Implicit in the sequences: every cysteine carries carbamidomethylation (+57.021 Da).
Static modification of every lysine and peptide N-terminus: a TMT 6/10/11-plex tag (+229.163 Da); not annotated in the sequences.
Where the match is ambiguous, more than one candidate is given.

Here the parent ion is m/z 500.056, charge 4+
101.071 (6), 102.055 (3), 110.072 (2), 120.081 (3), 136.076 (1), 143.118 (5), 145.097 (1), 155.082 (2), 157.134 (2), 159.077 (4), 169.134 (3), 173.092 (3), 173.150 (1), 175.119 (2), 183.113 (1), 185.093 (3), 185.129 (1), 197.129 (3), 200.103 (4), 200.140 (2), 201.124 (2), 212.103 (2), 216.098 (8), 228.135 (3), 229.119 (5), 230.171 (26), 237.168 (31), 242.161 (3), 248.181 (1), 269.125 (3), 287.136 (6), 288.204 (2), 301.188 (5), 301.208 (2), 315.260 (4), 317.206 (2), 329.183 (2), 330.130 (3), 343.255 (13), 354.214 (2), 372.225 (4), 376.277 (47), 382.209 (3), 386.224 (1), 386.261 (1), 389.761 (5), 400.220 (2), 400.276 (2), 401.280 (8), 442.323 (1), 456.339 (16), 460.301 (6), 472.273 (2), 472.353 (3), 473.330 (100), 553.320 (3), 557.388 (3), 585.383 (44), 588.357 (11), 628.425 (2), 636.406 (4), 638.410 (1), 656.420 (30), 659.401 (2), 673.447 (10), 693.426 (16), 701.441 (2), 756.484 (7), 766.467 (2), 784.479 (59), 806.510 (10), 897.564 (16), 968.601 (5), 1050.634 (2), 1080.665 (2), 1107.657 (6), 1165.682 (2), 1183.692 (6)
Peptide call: LLEAQIATGGIIDPK (very high, 99%)
Modified residues: only the fixed ones; Calculated monoisotopic mass: 1996.1974 Da; Protein: Desmoplakin (DSP, P15924); Protein positions: 2367-2381; Order not shown by the fragments: T8-G10
Identified fragments: 101.071 is Imm-Q, 102.055 is Imm-E, 145.097 is int AT-CO, 155.082 is int AT-H2O, 157.134 is int IA-CO, 159.077 is int TG, 173.092 is int AT, 185.129 is int IA, 200.103 is int AQ, 201.124 is int ID-CO, 216.098 is int TGG, 228.135 is int GGI, 229.119 is int ID, 230.171 is tag ion, 237.168 is y2++, 287.136 is int ATGG, 315.260 is a1, 329.183 is int TGGI, 343.255 is b1, 376.277 is y1, 386.224 is y13++++, 456.339 is b2, 473.330 is y2, 557.388 is a3, 585.383 is b3, 588.357 is y3, 628.425 is a4, 638.410 is b4-H2O, 656.420 is b4, 701.441 is y4, 756.484 is a5, 766.467 is b5-H2O, 784.479 is b5, 897.564 is b6, 968.601 is b7, 1165.682 is b10-H2O, 1183.692 is b10

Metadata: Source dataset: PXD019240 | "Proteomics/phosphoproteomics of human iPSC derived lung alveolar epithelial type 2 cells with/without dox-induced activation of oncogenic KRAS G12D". Organism: Homo sapiens. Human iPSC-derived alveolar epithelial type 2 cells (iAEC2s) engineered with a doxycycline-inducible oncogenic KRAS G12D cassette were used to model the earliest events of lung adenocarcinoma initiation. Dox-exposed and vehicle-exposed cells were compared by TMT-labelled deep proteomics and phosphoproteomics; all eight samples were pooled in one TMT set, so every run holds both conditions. Conditions of this sample: strain: iPSC line with NKX2-1 GFP and SFTPC tdTomato reporters; material: iPSC-derived alveolar epithelial type 2 cells; genotype: doxycycline-inducible KRAS G12D in AAVS1; extract: whole proteome; tmt mix: doxycycline vs vehicle. The protease used was trypsin. The mass spectrometer was Q Exactive HF-X. The peak lists were processed by MaxQuant, which moves fragments of known charge to their 1+ m/z.